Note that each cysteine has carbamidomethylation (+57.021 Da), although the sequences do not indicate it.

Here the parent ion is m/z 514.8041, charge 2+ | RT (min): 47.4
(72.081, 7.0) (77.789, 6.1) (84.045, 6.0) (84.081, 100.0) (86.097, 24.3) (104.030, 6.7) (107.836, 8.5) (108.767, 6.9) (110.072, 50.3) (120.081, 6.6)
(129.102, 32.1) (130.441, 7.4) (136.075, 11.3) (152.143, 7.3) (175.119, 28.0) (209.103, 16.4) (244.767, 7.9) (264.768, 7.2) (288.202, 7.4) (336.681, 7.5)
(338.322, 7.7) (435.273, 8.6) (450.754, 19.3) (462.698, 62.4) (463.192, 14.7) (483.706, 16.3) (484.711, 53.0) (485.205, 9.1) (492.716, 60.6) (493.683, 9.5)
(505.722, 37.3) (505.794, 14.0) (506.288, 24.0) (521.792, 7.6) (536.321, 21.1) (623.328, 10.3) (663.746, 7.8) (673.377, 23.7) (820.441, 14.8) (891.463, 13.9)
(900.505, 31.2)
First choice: KGGLHTFIR
P(correct): 0.99
Molecular formula: C47H77N15O11
Monoisotopic mass: 1027.5927 Da
Share of listed intensity explained: 44%
Bond coverage: 6 of 8
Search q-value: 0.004
Neutral mass: 1027.594 Da
Termini: one end was not made by the enzyme
Residues the ladder does not order: G2-L4
Fragment ions:
84.081,imm K-17
86.097,imm L/I
110.072,imm H
120.081,imm F
175.119,y1
288.202,y2
435.273,y3
450.754,y8^2+
505.794,p-18^2+
506.288,p-17^2+
536.321,y4
673.377,y5
900.505,y8

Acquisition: Species in the dataset: Leishmania tarentolae and Trypanosoma cruzi cruzi. Proteolysis: trypsin. Data were collected on Q Exactive.